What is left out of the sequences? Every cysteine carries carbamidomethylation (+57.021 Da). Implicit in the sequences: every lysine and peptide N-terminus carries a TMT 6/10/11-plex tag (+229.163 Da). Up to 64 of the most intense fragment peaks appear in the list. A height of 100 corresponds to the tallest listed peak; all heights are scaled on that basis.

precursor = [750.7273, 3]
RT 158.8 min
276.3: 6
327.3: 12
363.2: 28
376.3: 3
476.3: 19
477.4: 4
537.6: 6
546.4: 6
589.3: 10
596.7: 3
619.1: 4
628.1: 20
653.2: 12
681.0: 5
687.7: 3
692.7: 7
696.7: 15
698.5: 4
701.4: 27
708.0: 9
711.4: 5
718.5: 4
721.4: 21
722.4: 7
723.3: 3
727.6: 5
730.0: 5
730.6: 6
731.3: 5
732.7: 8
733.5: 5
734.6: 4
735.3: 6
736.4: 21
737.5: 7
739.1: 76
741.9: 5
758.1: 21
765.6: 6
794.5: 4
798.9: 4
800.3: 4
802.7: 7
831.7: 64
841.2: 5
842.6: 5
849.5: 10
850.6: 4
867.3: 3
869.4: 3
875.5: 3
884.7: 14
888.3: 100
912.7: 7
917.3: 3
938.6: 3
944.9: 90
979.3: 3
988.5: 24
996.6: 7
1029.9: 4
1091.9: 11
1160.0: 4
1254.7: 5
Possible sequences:
1. TFNEPGSEYFIFLLSTR (prob. 0.99)
Formula: C103[13C]4H157N22[15N]O30 | Theoretical neutral mass: 2249.1571 Da | Mass error: +1.3 ppm | Share of listed intensity explained: 60% | Backbone bonds with an ion: 9 of 16 | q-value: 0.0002 | Protein match: SWI/SNF-related matrix-associated actin-dependent regulator of chromatin subfamily A member 4 (SMARCA4, P51532) | Stretches of unproven order: T1-E4, P5-G6, S7-E8, S15-R17
Assigned peaks: 363.2: y3, 476.3: y4, 477.4: y4 isotope, 546.4: b8^2+, 589.3: y5, 628.1: b9^2+, 701.4: b10^2+, 708.0: y12-18^2+, 718.5: y6-18, 721.4: b4, 722.4: b4 isotope, 736.4: y6, 737.5: y6 isotope, 758.1: b11^2+, 765.6: y13^2+, 831.7: b12^2+, 849.5: y7, 850.6: y7 isotope, 875.5: b6, 888.3: b13^2+, 944.9: b14^2+, 996.6: y8, 1254.7: b9

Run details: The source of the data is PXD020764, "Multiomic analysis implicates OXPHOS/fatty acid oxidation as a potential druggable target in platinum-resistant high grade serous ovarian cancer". Sample species: Homo sapiens. Sample conditions: material: cells; health: high grade serous ovarian cancer; extract: acetyl-lysine peptide enrichment (acetylome); multiplexed conditions: cell line pairs (platinum-sensitive and resistant), carboplatin 8 h, 24 h or vehicle, plus bridge channel. Peptides were generated by digestion with trypsin. Mass spectrometer Orbitrap Fusion, fragmentation CID. Fragment masses are of low resolution, good to about 0.5 m/z.